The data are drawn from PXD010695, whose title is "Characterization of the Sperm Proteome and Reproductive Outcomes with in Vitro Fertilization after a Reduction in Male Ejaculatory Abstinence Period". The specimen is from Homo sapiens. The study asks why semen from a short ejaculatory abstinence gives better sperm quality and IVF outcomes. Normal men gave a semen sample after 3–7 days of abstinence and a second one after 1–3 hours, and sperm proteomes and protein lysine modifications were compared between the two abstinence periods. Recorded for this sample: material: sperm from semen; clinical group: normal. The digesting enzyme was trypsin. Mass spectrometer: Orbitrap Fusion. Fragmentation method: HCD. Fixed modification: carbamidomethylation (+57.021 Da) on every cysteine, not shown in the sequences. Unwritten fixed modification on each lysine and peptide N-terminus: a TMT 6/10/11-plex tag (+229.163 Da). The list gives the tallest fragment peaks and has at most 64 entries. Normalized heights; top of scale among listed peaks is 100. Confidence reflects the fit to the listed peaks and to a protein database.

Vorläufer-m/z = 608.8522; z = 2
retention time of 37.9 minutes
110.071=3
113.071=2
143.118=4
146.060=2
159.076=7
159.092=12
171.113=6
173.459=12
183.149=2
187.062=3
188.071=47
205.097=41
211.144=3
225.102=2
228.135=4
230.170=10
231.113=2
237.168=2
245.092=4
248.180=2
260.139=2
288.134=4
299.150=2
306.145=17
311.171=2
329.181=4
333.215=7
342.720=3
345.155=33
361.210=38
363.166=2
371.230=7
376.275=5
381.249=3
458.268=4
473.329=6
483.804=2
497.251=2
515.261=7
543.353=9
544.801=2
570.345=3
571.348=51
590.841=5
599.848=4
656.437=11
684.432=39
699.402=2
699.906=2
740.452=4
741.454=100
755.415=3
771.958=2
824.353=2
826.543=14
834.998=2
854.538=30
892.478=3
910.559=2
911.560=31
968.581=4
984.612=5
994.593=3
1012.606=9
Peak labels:
y1+ +W	205.097
y2+ +T	306.145
y3+ +G	363.166
b1+ +M	361.210
b2+ +P	458.268
b3+ +L	571.348
b4+ +I	684.432
b5+ +G	741.454
b6+ +L	854.538
b7+ +G	911.560
b8+ +T	1012.606
y2-H2O+	288.134
y3-H2O+	345.155
y5-H2O+	515.261
b8-H2O+	994.593
a1+	333.215
a3+	543.353
a4+	656.437
a6+	826.543
a8+	984.612
parent-H2O++	599.848
internal IG-CO	143.118
internal GT	159.076
internal IG	171.113
internal PL-CO	183.149
internal PL	211.144
internal GLG	228.135
internal GLGT	329.181
internal PLIG	381.249
imm(W)	159.092
intact tag	230.170
Candidates, best first:
#1 MPLIGLGTW, probability 0.50
#2 MPILGLGTW, probability 0.50
Observed mass: 1215.690 Da